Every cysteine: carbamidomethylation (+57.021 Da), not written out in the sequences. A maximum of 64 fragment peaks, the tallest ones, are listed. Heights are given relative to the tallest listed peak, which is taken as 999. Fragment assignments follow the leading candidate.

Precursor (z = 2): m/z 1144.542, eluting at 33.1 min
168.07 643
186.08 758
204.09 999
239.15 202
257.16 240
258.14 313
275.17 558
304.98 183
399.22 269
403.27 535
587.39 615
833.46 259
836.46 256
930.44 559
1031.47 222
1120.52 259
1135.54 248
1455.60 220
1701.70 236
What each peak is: {"y2-H2O+": 257.16, "y2-NH3+": 258.14, "y2+": 275.17, "y3+": 403.27, "y5+": 587.39, "y7+": 833.46, "b8+": 930.44, "y10+": 1120.52, "precursor-H2O++": 1135.54, "b13+": 1455.60, "b15+": 1701.70}
Match: VKLESQ[+0.9840]EDTHGDDMDALKQK, probability 75%; alternatively VKLESQEDTHGDDMDALKQK isolated at M+1, probability 5%; alternatively anything else, probability 20%
A deamidated peptide is hard to tell from a heavier isotope of the unmodified one.

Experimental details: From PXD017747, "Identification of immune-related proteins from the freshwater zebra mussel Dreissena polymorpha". Source organism: Dreissena polymorpha. Proteolysis was carried out with trypsin. Acquisition instrument: Q Exactive HF.